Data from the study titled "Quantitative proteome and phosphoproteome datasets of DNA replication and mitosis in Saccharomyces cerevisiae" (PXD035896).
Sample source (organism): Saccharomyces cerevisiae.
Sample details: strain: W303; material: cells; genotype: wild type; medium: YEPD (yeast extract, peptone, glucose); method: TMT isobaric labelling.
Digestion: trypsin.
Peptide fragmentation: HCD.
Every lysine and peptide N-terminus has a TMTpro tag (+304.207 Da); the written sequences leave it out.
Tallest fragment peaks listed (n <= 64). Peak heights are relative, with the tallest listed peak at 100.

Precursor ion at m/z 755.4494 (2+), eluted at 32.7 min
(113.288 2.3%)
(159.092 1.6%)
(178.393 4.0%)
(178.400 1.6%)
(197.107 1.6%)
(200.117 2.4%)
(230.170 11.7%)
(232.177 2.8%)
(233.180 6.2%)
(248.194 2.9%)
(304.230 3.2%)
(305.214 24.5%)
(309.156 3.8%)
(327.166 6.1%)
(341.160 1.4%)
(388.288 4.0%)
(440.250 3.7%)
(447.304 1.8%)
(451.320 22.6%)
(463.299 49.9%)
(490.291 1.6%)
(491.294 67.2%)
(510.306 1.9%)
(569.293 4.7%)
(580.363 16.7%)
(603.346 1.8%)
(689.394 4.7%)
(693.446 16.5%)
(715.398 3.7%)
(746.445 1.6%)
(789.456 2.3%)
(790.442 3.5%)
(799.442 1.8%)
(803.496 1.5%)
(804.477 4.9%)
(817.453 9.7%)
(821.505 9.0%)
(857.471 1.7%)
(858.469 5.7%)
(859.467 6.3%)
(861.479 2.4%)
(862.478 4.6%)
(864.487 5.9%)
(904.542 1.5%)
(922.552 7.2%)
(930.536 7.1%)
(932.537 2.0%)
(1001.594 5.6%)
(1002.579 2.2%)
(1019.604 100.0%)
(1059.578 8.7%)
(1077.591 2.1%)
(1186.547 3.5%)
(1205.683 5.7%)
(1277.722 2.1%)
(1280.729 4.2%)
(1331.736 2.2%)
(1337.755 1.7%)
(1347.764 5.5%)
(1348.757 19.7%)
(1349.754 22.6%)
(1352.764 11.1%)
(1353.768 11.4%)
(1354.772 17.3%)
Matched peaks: 451.320 -> y1 +K, 580.363 -> y2 +E, 693.446 -> y3 +L, 821.505 -> y4 +Q, 922.552 -> y5 +T, 1019.604 -> y6 +P, 510.306 -> y6^2, 491.294 -> b1 +W, 689.394 -> b3 +PT, 817.453 -> b4 +Q, 930.536 -> b5 +L, 1059.578 -> b6 +E, 803.496 -> y4-H2O, 804.477 -> y4-NH3, 904.542 -> y5-H2O, 1001.594 -> y6-H2O, 1002.579 -> y6-NH3, 799.442 -> b4-H2O, 463.299 -> a1, 789.456 -> a4, 746.445 -> p-H2O^2, 309.156 -> int PTQ-H2O, 327.166 -> int PTQ, 440.250 -> int PTQL, 569.293 -> int PTQLE, 159.092 -> imm(W), 305.214 -> intact tag
Top hit: WPTQLEK
Confidence: very strong
PTMs: only the fixed ones
Elemental formula: C58[13C]14H114N12[15N]4O18
Bonds covered: 6 of 6
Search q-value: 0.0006
Taxon: Saccharomyces cerevisiae
Observed mass: 1508.884 Da
Order taken from the database: none